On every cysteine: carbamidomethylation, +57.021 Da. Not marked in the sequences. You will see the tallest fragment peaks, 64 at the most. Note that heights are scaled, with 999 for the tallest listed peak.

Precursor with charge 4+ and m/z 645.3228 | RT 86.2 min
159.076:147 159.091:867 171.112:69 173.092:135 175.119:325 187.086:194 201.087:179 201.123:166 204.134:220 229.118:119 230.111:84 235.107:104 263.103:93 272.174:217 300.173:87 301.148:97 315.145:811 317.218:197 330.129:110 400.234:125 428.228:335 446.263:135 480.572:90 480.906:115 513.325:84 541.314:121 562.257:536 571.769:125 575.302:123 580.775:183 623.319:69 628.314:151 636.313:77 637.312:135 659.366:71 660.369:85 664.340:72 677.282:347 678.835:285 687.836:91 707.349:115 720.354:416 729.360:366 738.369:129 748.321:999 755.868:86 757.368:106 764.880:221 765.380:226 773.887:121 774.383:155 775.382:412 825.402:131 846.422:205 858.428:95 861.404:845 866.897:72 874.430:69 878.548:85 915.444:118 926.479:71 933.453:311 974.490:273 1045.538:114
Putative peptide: AAEGGHTLHQGTLTTAVSAEAEELGK
How sure: very high, 99%
Modifications: none
Elemental formula: C108H176N32O41
Monoisotopic mass: 2577.2671 Da
Mass error: -1.9 ppm
Protein match: ABC transporter, permease protein (SPO1245, Q5LU14)
Protein's organism: Ruegeria pomeroyi
Precursor neutral mass: 2577.262 Da
Peaks accounted for: 204.13 [y2], 317.22 [y3], 330.13 [internal-EAE], 446.26 [y4], 571.77 [b12-H2O(2+)], 575.30 [y5], 580.78 [b12(2+)], 628.31 [b13-H2O(2+)], 637.31 [b13(2+)], 678.84 [b14-H2O(2+)], 687.84 [b14(2+)], 729.36 [b15-H2O(2+)], 738.37 [b15(2+)], 757.37 [y7-H2O], 764.88 [b16-H2O(2+)], 765.38 [b16-NH3(2+)], 773.89 [b16(2+)], 774.38 [b16(2+)+i], 775.38 [y7], 846.42 [y8], 858.43 [b18-NH3(2+)], 874.43 [b9], 915.44 [y9-H2O], 933.45 [y9]
Another precursor seems to contribute: GAWLLADGSQDR, charge 2, m/z 644.82; its peaks: 175.12 [y1], 315.15 [b3], 428.23 [b4], 541.31 [b5], 562.26 [y5], 677.28 [y6], 748.32 [y7], 861.40 [y8], 974.49 [y9]

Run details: The study's record names Alteromonas macleodii and Ruegeria pomeroyi DSS-3. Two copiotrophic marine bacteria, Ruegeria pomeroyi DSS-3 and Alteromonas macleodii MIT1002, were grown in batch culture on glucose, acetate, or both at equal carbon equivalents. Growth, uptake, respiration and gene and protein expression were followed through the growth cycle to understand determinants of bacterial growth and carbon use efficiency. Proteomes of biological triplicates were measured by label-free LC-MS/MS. The sample: strain: DSS-3; material: cells; medium: acetate. For digestion, trypsin was used. Tandem mass spectra were obtained on Orbitrap Fusion.